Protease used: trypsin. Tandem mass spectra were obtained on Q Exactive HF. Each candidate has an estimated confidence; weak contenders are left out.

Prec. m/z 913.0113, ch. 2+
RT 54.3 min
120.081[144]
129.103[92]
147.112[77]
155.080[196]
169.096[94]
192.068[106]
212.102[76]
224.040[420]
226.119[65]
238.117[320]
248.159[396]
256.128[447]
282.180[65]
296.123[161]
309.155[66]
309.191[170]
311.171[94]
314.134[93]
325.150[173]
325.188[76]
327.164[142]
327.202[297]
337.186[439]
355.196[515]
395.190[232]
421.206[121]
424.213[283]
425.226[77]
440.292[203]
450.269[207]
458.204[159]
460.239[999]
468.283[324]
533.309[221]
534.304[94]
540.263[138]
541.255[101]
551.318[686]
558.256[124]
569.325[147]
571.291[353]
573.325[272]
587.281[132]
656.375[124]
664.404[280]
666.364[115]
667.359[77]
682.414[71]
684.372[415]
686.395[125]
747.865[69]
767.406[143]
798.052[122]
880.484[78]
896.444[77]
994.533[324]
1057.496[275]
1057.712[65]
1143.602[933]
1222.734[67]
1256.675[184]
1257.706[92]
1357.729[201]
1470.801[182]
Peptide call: PGTVLTIPTQMLLPDTK [0.99]
Modified residues: none
Bonds covered: 11 of 16
Measured neutral mass: 1824.008 Da
Annotation: 129.103 y1-H2O, 147.112 y1, 155.080 b2, 238.117 b3-H2O, 248.159 y2, 256.128 b3, 296.123 internal PDT-H2O, 309.155 internal PTQ-H2O, 314.134 internal PDT, 327.164 internal PTQ, 327.202 a4, 337.186 b4-H2O, 355.196 b4, 450.269 b5-H2O, 458.204 internal PTQM, 460.239 y4, 468.283 b5, 551.318 b6-H2O, 569.325 b6, 571.291 internal PTQML, 573.325 y5, 664.404 b7-H2O, 682.414 b7, 684.372 internal PTQMLL, 686.395 y6, 1143.602 y10, 1256.675 y11, 1357.729 y12, 1470.801 y13